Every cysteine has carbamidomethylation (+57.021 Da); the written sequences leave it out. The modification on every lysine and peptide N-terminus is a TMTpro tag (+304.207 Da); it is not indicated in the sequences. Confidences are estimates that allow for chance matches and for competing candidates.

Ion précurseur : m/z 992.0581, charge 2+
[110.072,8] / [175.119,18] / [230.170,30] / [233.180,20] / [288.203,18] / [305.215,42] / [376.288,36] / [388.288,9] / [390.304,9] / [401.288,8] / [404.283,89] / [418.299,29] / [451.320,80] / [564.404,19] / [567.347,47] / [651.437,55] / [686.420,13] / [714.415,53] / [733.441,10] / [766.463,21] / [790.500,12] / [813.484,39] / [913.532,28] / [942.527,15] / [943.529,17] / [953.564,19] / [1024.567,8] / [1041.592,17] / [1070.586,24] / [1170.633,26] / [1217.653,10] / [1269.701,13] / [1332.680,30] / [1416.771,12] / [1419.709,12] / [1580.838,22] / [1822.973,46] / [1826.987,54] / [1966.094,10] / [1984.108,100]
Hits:
* VYFVEQFDSLK, probability 99%
Modifications: only the fixed ones
Calculated monoisotopic mass: 1982.1010 Da
Mass error: +0.3 ppm
Explained intensity: 62%
Bond coverage: 10 of 10
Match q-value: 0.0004
Protein's organism: Python bivittatus
Neutral mass: 1982.102 Da
Residues whose order the peaks leave open: none
Peak identities: whole tag (305.22), a1 (376.29), b1 (404.28), y1 (451.32), y2 (564.40), b2 (567.35), y3 (651.44), a3 (686.42), b3 (714.42), y4 (766.46), b4 (813.48), y5 (913.53), b5 (942.53), b5 M+1 (943.53), y6-NH3 (1024.57), y6 (1041.59), b6 (1070.59), y7 (1170.63), b7 (1217.65), y8 (1269.70), b8 (1332.68), y9 (1416.77), b9 (1419.71)

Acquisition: Sample species: Python bivittatus. Sample details: material: heart ventricle tissue; mixed: pooled feeding timepoints (TMT multiplex). Cleavage enzyme: trypsin. For these measurements the instrument was Q Exactive HF-X. Where isotope peaks gave a fragment's charge, it was converted to its singly charged m/z.